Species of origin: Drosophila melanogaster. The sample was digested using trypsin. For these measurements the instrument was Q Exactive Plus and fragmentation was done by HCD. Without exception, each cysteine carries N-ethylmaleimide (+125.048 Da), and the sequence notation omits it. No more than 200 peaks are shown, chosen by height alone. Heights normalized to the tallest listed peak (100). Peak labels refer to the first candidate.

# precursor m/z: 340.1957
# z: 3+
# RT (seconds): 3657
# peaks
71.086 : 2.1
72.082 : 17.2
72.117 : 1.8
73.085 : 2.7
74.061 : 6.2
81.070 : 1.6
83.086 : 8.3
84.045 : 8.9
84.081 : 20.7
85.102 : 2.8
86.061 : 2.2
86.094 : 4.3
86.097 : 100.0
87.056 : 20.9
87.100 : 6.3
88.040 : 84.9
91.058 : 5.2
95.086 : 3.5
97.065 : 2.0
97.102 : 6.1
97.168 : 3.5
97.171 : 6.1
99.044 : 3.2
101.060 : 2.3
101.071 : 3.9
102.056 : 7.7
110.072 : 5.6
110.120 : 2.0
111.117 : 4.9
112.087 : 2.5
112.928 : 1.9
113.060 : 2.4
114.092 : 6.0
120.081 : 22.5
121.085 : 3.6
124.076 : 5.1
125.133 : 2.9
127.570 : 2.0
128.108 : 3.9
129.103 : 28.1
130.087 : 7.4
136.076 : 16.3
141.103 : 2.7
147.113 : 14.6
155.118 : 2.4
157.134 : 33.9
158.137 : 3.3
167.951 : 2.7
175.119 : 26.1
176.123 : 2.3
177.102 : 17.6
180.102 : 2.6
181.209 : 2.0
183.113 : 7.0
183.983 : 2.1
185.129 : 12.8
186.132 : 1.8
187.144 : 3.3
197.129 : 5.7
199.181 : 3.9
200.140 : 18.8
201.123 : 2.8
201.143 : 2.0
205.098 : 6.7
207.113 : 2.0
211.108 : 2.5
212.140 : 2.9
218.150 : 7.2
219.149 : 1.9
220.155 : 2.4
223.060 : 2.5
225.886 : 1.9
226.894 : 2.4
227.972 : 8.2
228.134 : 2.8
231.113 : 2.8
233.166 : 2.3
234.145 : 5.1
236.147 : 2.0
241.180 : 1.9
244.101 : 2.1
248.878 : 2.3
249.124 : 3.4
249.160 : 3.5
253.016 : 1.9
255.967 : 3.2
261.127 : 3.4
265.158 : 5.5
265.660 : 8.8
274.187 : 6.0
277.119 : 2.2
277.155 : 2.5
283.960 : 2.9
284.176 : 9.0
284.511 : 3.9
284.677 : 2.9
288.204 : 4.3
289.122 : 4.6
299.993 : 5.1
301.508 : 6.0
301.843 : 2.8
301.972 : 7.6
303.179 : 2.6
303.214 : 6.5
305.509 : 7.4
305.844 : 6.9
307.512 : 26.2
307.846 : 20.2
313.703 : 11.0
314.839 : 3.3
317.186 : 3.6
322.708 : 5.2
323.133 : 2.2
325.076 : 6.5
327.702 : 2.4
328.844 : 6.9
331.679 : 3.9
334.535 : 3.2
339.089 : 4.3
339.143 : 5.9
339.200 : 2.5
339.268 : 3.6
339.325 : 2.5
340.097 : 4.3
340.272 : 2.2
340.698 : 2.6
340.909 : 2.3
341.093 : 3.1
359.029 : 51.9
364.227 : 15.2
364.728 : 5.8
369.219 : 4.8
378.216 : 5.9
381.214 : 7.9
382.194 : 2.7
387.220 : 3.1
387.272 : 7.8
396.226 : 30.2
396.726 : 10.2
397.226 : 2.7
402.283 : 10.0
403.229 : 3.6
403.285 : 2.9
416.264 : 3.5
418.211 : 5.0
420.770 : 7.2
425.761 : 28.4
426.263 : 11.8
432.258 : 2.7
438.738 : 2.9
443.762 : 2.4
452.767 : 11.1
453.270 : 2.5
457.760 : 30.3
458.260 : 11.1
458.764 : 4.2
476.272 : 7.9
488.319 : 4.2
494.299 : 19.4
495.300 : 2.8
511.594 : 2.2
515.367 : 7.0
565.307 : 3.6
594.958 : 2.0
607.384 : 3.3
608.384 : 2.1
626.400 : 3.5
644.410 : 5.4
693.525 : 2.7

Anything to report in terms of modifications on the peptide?
Yes. To report: oxidation on M3.

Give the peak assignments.
175.119: y1 | 303.214: y2 | 402.283: y3 | 515.367: y4 | 644.410: y5 | 322.708: y5++ | 396.226: y6++ | 452.767: y7++ | 228.134: b2 | 626.400: y5-H2O | 313.703: y5-H2O++ | 364.227: y6-CH4SO++ | 387.220: y6-H2O++ | 420.770: y7-CH4SO++ | 443.762: y7-H2O++ | 211.108: b2-NH3 | 87.056: a1 | 200.140: a2 | 72.082: imm(V) | 84.045: imm(E-H2O) | 84.081: imm(K-NH3) | 86.097: imm(L/I) | 102.056: imm(E) | 112.087: imm(R-NH3) | 73.085: imm(V) isotope | 87.100: imm(L/I) isotope | 176.123: y1 isotope | 201.143: a2 isotope | 364.728: y6-CH4SO++ isotope | 396.726: y6++ isotope | 397.226: y6++ 2nd isotope | 403.285: y3 isotope | 453.270: y7++ isotope

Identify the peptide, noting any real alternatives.
NLM[Oxidation]EIVKR - confident

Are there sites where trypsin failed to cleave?
1; cleavage was missed after K7.